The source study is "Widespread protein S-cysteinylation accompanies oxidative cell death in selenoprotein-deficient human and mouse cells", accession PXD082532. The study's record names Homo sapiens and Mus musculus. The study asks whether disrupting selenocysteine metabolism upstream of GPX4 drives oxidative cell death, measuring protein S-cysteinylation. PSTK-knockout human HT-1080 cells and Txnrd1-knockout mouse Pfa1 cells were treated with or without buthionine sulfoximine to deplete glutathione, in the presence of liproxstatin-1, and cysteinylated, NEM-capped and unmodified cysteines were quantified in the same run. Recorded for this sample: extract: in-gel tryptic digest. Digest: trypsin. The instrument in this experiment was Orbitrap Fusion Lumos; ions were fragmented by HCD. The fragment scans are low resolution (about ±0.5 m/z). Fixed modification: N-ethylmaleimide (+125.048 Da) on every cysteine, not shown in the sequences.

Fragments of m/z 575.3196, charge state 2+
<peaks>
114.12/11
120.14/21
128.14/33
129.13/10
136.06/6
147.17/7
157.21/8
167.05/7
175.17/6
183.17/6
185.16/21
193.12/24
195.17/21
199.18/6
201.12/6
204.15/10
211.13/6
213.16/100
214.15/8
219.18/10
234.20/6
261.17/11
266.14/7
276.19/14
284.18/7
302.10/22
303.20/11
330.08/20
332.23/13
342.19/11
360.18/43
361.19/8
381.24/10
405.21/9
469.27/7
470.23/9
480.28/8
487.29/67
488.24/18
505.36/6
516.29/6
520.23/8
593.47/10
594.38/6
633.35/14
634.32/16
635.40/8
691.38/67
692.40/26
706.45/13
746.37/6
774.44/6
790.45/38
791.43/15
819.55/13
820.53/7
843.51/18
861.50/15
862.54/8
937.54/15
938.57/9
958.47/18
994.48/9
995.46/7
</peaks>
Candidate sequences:
- [Acetyl]-IGFVGFPSVGK | 85%
PTMs: acetylation on the N-terminus
Formula: C56H84N12O14
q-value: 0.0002
Precursor neutral mass: 1148.625 Da
Explained peaks:
- Imm-F, 120.14
- a1, 128.14
- y1, 147.17
- a2, 185.16
- b2-H2O, 195.17
- y2, 204.15
- b2, 213.16
- y3, 303.20
- a3, 332.23
- b3-H2O, 342.19
- b3, 360.18
- b3 iso1, 361.19
- y5-NH3, 470.23
- y5, 487.29
- y5 iso1, 488.24
- b5, 516.29
- y6, 634.32
- y6 iso1, 635.40
- y7, 691.38
- y7 iso1, 692.40
- y8, 790.45
- y8 iso1, 791.43
- y9, 937.54
- y9 iso1, 938.57
- y10, 994.48
- y10 iso1, 995.46